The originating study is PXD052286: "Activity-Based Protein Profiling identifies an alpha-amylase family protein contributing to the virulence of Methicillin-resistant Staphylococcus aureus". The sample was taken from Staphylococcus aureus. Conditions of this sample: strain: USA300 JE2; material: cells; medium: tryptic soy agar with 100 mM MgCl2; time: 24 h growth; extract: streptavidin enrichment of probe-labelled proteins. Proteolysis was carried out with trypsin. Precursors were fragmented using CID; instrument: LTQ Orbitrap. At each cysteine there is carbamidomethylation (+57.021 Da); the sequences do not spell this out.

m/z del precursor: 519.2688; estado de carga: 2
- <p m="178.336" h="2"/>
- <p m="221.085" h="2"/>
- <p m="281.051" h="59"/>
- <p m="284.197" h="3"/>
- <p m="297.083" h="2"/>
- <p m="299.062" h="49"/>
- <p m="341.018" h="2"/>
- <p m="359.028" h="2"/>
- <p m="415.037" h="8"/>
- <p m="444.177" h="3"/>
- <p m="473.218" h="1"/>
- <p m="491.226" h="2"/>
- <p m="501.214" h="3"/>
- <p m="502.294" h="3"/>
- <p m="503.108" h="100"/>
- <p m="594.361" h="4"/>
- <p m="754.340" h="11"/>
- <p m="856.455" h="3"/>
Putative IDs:
* GLIPNVDFY (likely, 70%)
Fragment ions: {"y3": 444.18, "y6": 754.34, "b3": 284.20, "b6": 594.36, "b8": 856.46}